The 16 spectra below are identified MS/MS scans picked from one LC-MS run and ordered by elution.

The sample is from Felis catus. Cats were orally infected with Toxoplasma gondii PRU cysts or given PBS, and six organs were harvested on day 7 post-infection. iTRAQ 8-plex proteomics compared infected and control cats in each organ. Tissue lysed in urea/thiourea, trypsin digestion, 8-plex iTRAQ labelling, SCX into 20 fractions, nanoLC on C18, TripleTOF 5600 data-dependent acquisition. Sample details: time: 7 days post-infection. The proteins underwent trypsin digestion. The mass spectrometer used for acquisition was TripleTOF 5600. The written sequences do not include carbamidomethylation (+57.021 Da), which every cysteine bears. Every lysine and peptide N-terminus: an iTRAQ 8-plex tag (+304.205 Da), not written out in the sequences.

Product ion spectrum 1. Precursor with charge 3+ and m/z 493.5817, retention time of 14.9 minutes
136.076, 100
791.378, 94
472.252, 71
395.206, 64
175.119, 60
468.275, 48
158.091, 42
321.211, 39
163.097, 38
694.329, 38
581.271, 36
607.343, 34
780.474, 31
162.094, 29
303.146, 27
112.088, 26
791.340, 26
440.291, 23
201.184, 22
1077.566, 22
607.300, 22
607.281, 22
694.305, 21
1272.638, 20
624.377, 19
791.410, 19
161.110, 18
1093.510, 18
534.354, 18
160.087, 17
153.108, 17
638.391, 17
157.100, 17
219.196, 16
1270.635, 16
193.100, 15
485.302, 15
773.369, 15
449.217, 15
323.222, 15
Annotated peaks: {"175.119": "y1", "395.206": "y3", "468.275": "b1", "624.377": "b2", "158.091": "y1-NH3", "607.281": "y5-CH4SO", "607.343": "b2-NH3", "1077.566": "b7-CH4SO", "472.252": "p-CH4SO³⁺", "112.088": "R-NH3 immonium", "136.076": "Y immonium"}
Matches:
1) YRPSM(+15.99)EGYR | 98%
PTMs: oxidation on M5
Measured neutral mass: 1477.723 Da

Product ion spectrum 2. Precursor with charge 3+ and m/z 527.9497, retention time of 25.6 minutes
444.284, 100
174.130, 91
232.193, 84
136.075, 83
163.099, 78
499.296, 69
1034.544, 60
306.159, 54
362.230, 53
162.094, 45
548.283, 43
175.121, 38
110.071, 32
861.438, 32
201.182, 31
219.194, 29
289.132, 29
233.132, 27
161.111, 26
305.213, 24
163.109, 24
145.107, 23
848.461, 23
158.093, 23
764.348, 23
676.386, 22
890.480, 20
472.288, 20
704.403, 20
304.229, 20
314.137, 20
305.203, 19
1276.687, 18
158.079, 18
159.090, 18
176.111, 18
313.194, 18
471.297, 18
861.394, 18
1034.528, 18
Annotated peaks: {"175.121": "y1", "306.159": "y2", "548.283": "y4", "764.348": "y6", "1034.544": "b6", "1276.687": "b8", "158.093": "y1-NH3", "289.132": "y2-NH3", "704.403": "b3-NH3", "136.075": "Y immonium", "305.213": "tag ion"}
Matches:
1) RPYPTDLEMR | 90%
PTMs: only the fixed ones
Measured neutral mass: 1580.827 Da

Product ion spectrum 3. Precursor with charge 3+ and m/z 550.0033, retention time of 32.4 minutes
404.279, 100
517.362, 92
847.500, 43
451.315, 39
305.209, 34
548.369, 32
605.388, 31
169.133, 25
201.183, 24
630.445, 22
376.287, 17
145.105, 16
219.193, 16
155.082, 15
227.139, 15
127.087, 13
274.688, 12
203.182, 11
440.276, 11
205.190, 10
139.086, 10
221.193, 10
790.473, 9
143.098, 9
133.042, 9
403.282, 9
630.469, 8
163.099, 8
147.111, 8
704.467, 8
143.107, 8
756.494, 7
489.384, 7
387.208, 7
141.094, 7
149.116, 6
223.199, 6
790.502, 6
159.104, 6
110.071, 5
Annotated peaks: {"451.315": "y1", "548.369": "y2", "274.688": "y2²⁺", "605.388": "y3", "404.279": "b1", "517.362": "b2", "630.445": "b3", "790.473": "b4", "847.500": "b5", "376.287": "a1", "127.087": "int(GP-CO)", "155.082": "int(GP)", "133.042": "C(cam) immonium", "305.209": "tag ion"}
Matches:
1) VLLCGPVGPK | 99%
PTMs: only the fixed ones
Measured neutral mass: 1646.988 Da

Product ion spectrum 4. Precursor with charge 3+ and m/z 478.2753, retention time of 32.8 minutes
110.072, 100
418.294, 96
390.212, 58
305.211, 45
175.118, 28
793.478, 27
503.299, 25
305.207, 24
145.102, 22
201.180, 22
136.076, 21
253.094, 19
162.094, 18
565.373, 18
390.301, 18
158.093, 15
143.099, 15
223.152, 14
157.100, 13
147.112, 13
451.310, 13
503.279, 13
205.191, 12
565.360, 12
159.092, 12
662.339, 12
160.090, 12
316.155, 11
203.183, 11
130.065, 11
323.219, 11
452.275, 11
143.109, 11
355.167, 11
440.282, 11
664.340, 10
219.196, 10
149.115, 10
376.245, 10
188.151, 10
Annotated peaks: {"175.118": "y1", "390.212": "y4", "503.299": "y5", "418.294": "b1", "565.360": "b2", "793.478": "b4", "158.093": "y1-NH3", "390.301": "a1", "253.094": "int(DH)", "110.072": "H immonium", "305.211": "tag ion"}
Matches:
1) IFLDHIGGTR | 99%
PTMs: only the fixed ones
Measured neutral mass: 1431.804 Da

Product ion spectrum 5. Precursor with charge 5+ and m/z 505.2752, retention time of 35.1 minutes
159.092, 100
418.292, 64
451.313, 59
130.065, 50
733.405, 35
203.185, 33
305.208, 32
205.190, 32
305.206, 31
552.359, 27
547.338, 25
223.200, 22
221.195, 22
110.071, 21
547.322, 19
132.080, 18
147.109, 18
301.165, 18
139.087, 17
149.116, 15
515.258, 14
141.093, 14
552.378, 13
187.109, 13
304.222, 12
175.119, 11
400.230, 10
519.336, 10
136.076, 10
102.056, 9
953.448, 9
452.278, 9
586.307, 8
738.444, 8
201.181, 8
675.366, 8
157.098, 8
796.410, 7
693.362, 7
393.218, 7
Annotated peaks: {"451.313": "y1", "552.359": "y2", "738.444": "y3", "418.292": "b1", "547.338": "b2", "733.405": "b4", "519.336": "a2", "400.230": "int(VSGR)", "102.056": "E immonium", "159.092": "W immonium", "305.208": "tag ion"}
Matches:
1) LEADVSGRPPPTMEWTK | 90%
PTMs: only the fixed ones
Measured neutral mass: 2521.340 Da

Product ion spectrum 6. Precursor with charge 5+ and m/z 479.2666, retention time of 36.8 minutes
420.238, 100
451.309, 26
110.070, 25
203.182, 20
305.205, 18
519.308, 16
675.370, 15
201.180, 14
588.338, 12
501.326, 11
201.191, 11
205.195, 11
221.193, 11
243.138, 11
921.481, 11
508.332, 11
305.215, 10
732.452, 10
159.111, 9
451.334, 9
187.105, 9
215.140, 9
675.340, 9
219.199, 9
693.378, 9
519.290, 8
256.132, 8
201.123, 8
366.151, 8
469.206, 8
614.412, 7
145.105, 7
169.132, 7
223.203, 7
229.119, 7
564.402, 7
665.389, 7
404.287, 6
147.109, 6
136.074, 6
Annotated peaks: {"564.402": "y2", "420.238": "b1", "519.308": "b2", "693.378": "b4", "921.481": "b6", "732.452": "y4-NH3", "366.151": "int(NNH)", "110.070": "H immonium", "305.215": "tag ion"}
Matches:
1) DVSSVELLMNNHQGIK | 90%
PTMs: only the fixed ones
Measured neutral mass: 2391.297 Da

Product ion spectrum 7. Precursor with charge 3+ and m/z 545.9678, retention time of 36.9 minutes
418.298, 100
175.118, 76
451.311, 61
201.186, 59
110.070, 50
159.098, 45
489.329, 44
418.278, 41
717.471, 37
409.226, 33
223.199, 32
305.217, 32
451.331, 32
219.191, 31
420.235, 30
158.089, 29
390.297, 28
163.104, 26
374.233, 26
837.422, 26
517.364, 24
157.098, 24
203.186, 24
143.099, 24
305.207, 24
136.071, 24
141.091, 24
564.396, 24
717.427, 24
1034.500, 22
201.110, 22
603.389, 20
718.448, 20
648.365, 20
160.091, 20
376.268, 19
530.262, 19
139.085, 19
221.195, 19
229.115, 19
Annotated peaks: {"175.118": "y1", "409.226": "y3", "418.298": "b1", "489.329": "b2", "390.297": "a1", "110.070": "H immonium"}
Matches:
1) LALDMEIHAYR | 90%
PTMs: only the fixed ones
Measured neutral mass: 1634.882 Da

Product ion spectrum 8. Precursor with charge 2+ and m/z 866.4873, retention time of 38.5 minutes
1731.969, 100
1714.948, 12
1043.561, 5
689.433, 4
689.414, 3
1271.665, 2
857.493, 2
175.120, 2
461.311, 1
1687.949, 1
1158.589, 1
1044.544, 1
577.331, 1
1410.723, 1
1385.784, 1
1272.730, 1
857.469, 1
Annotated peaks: {"175.120": "y1", "1043.561": "y9", "1158.589": "y10", "1271.665": "y11", "461.311": "b1", "689.433": "b3", "577.331": "b7²⁺", "857.493": "p-H2O²⁺", "1731.969": "p"}
Matches:
1) RLDLTYSFLGSR | 90%
PTMs: only the fixed ones
Measured neutral mass: 1730.960 Da

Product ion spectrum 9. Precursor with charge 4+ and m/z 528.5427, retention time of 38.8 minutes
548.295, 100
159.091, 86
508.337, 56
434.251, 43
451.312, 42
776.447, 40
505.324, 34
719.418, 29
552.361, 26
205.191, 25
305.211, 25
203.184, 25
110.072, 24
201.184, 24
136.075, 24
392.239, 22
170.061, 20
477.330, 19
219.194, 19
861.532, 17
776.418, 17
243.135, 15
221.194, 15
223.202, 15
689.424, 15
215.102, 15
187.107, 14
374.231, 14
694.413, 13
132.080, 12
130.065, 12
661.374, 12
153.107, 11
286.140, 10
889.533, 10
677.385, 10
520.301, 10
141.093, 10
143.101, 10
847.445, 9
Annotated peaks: {"451.312": "y1", "552.361": "y2", "689.424": "y3", "434.251": "b1", "548.295": "b2", "661.374": "b3", "847.445": "b5", "520.301": "a2", "110.072": "H immonium", "136.075": "Y immonium", "305.211": "tag ion"}
Matches:
1) ENIADVLEAYHTK | 99%
PTMs: only the fixed ones
Measured neutral mass: 2110.142 Da

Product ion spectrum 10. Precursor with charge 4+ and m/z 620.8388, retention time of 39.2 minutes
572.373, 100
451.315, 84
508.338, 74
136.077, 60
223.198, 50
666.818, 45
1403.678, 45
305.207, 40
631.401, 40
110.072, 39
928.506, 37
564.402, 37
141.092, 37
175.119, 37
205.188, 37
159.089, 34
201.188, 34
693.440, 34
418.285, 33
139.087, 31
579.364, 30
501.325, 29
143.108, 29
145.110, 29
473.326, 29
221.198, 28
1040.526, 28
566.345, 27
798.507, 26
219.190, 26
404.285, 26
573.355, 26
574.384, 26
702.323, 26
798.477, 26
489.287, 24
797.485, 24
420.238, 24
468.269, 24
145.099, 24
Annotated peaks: {"451.315": "y1", "564.402": "y2", "693.440": "y3", "1040.526": "b6", "666.818": "b8²⁺", "1403.678": "b9", "566.345": "y8-NH3²⁺", "136.077": "Y immonium"}
Matches:
1) RTEEGYYEAITAVELK | 90%
PTMs: only the fixed ones
Measured neutral mass: 2479.326 Da

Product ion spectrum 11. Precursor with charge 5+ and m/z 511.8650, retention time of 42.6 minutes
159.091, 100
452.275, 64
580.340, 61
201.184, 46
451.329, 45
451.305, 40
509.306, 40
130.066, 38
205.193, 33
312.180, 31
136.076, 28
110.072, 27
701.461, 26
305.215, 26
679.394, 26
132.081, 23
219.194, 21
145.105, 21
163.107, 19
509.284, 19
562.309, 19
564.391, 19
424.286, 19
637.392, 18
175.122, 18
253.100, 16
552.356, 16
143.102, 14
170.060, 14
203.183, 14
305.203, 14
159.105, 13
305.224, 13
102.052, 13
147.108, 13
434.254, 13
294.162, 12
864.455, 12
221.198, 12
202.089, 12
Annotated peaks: {"564.391": "y2", "701.461": "y3", "452.275": "b1", "509.306": "b2", "580.340": "b3", "424.286": "a1", "110.072": "H immonium", "159.091": "W immonium", "305.215": "tag ion"}
Matches:
1) FGAVWTGDNTAEWDHLK | 90%
PTMs: only the fixed ones
Measured neutral mass: 2554.289 Da

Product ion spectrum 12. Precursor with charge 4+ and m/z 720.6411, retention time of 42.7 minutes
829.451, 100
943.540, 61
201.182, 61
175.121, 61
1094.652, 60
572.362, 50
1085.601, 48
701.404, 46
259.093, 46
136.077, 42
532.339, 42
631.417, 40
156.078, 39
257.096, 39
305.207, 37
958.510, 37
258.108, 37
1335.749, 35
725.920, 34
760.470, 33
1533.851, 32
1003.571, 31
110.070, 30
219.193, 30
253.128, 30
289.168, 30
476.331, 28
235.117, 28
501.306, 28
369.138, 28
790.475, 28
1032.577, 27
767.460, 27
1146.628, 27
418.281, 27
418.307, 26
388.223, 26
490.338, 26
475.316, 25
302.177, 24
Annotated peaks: {"175.121": "y1", "388.223": "y3", "501.306": "y4", "572.362": "y5", "701.404": "y6", "829.451": "y7", "958.510": "y8", "1094.652": "b4", "725.920": "b7²⁺", "1533.851": "b8-H2O"}
Matches:
1) EKIDLENTLEQEQEALVNR | 99%
PTMs: only the fixed ones
Measured neutral mass: 2878.535 Da

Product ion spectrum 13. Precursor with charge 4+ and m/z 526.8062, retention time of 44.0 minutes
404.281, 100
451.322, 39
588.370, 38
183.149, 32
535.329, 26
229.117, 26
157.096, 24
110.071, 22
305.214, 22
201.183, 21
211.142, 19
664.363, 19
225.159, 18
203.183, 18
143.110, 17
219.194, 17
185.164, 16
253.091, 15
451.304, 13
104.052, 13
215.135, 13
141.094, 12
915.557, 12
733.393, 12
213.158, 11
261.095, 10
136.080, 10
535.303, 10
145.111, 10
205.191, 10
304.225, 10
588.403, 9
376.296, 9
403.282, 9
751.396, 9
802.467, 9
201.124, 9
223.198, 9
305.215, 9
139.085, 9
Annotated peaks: {"451.322": "y1", "588.370": "y2", "802.467": "y4", "915.557": "y5", "404.281": "b1", "535.329": "b2", "664.363": "b3", "751.396": "b4", "733.393": "b4-H2O", "183.149": "int(PI-CO)", "185.164": "int(IV-CO)", "201.124": "int(VE-CO)", "211.142": "int(PI)", "213.158": "int(IV)", "229.117": "int(VE)", "253.091": "int(DH)", "104.052": "M immonium", "110.071": "H immonium", "305.214": "tag ion"}
Matches:
1) VMESPIVEIVDHK | 99%
PTMs: only the fixed ones
Measured neutral mass: 2103.196 Da

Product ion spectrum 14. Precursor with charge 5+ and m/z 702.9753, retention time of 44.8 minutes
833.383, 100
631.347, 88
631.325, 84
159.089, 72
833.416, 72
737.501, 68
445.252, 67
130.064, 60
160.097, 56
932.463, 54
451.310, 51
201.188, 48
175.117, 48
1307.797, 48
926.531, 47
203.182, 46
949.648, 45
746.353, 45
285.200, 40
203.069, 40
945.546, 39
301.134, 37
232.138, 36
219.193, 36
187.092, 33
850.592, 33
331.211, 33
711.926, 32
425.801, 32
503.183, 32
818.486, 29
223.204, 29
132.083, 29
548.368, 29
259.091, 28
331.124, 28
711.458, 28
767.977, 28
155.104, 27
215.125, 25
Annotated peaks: {"175.117": "y1", "232.138": "y2", "331.211": "y3", "445.252": "y4", "631.325": "y5", "746.353": "y6", "833.383": "y7", "932.463": "y8", "737.501": "b1", "850.592": "b2", "425.801": "b2²⁺", "949.648": "b3", "1307.797": "b6", "767.977": "b8²⁺", "331.124": "int(DSGA)", "503.183": "int(SDNW)", "159.089": "W immonium"}
Matches:
1) KLVTEQNLSDNWVIDSGAVSDWNVGR | 99%
PTMs: only the fixed ones
Measured neutral mass: 3509.840 Da

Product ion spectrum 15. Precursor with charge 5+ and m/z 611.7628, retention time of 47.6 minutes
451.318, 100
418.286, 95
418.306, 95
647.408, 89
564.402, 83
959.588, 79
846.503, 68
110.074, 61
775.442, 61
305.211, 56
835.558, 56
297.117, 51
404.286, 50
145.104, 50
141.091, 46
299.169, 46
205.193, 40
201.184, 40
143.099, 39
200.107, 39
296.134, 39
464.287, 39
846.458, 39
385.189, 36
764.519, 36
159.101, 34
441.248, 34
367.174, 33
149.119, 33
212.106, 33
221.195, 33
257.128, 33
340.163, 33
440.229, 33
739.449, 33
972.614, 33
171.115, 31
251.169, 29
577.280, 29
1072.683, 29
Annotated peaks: {"451.318": "y1", "564.402": "y2", "764.519": "y4", "835.558": "y5", "418.286": "y5²⁺", "972.614": "y6", "647.408": "b3", "846.503": "b5", "959.588": "b6", "1072.683": "b7", "257.128": "int(NAA)", "367.174": "int(SAHA)", "441.248": "int(QQAI)", "110.074": "H immonium"}
Matches:
1) ITQQAIIAQNAAVQAVSAHASILK | 90%
PTMs: only the fixed ones
Measured neutral mass: 3053.778 Da

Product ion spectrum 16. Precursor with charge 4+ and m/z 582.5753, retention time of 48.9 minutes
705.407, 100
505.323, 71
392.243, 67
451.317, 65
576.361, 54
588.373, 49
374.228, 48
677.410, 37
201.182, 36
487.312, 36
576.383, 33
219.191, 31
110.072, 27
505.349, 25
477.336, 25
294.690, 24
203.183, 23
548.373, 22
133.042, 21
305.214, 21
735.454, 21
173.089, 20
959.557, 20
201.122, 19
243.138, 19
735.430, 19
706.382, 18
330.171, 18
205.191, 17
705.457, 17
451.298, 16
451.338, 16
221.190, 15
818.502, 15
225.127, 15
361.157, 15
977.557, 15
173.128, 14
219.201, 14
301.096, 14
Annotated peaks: {"451.317": "y1", "588.373": "y2", "294.690": "y2²⁺", "735.454": "y3", "977.557": "y5", "392.243": "b1", "505.323": "b2", "576.361": "b3", "705.407": "b4", "818.502": "b5", "959.557": "y5-H2O", "487.312": "b2-H2O", "477.336": "a2", "548.373": "a3", "677.410": "a4", "173.089": "int(TA)", "173.128": "int(SI-CO)", "201.122": "int(SI)", "110.072": "H immonium", "133.042": "C(cam) immonium", "305.214": "tag ion"}
Matches:
1) SLAELTACSIELFHK | 99%
PTMs: only the fixed ones
Measured neutral mass: 2326.272 Da